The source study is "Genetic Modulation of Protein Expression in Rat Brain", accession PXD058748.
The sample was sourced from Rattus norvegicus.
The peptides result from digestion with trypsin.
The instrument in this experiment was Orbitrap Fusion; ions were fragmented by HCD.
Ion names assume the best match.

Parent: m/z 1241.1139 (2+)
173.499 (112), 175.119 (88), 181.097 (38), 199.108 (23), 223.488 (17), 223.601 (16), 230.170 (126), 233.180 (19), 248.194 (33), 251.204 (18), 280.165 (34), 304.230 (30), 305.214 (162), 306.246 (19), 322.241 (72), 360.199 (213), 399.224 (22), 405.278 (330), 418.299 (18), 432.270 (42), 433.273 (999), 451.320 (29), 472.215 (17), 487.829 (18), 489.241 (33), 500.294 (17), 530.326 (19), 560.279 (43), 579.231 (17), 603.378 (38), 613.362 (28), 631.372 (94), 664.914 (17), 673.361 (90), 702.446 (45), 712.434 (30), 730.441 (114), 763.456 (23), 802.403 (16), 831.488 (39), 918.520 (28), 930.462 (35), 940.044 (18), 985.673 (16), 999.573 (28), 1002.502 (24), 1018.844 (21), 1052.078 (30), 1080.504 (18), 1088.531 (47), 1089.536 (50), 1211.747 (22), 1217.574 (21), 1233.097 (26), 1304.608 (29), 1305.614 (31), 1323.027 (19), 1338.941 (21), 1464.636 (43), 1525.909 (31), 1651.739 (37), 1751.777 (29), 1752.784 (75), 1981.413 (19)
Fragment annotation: y1 +R = 175.119, y3 +GQ = 360.199, y4 +E = 489.241, y5 +A = 560.279, y6 +L = 673.361, y7 +E = 802.403, y8 +Q = 930.462, y10 +SA = 1088.531, y11 +E = 1217.574, y12 +S = 1304.608, y13 +C[Carbamidomethyl] = 1464.636, y16 +TSV = 1751.777, b1 +[TMTpro]-Q = 433.273, b2 +P = 530.326, b3 +T = 631.372, b4 +V = 730.441, b5 +T = 831.488, b6 +S = 918.520, y4-NH3 = 472.215, b3-H2O = 613.362, b4-H2O = 712.434, b7-H2O = 999.573, a1 = 405.278, a3 = 603.378, a4 = 702.446, internal PT-H2O = 181.097, internal PT = 199.108, internal PTVT = 399.224, intact tag = 305.214, y10 iso1 = 1089.536, y12 iso1 = 1305.614
Sequence: [TMTpro]-QPTVTSVC[Carbamidomethyl]SESAQELAEGQR
Match confidence: near certain, 99%
Monoisotopic mass: 2480.2138 Da | Mass error: -0.2 ppm | From protein: PDZ and LIM domain protein 5 (Pdlim5, Q62920) | Taxon: Rattus norvegicus | Measured neutral mass: 2480.213 Da